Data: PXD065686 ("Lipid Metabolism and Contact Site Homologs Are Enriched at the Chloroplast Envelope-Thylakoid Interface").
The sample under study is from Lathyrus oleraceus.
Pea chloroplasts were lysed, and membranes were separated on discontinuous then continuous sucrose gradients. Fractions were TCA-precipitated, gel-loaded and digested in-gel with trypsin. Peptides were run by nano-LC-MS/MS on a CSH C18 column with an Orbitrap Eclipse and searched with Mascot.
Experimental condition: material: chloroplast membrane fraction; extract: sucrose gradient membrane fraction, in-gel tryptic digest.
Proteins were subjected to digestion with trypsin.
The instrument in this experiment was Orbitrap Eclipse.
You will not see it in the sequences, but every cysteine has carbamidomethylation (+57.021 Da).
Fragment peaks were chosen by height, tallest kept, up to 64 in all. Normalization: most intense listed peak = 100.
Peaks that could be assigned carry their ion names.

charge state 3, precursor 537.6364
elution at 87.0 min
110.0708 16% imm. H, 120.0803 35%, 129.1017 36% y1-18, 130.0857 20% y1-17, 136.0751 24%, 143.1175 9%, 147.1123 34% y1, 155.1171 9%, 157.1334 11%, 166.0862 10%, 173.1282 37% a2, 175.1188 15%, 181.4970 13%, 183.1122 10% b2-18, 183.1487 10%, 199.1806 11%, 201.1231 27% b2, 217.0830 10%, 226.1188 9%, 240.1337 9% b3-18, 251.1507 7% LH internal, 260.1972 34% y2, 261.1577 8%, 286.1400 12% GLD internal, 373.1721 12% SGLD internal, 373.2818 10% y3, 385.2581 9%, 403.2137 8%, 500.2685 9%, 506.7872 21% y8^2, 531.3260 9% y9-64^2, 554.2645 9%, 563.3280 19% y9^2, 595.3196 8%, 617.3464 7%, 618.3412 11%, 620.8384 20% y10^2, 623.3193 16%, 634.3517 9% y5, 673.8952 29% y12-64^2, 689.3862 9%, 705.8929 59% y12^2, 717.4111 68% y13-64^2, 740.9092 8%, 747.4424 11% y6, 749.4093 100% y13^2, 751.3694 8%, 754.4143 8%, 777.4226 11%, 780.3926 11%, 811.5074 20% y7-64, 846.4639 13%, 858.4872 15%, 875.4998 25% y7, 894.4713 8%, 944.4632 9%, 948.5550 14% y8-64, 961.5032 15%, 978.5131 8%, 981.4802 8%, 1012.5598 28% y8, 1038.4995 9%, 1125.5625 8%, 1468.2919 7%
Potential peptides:
- LSGLDLHQLNM[Oxidation]ILK [0.99]
Molecular formula: C71H123N19O21S; Monoisotopic mass: 1609.8862 Da; Precursor mass error: +0.7 ppm; Backbone bonds with an ion: 11 of 13; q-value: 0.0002; Protein: Translation initiation factor IF-2, chloroplastic (KIW84_010146, A0A9D4YJ53); Species: Pisum sativum; Order not shown by the fragments: G3-L4, N10-M11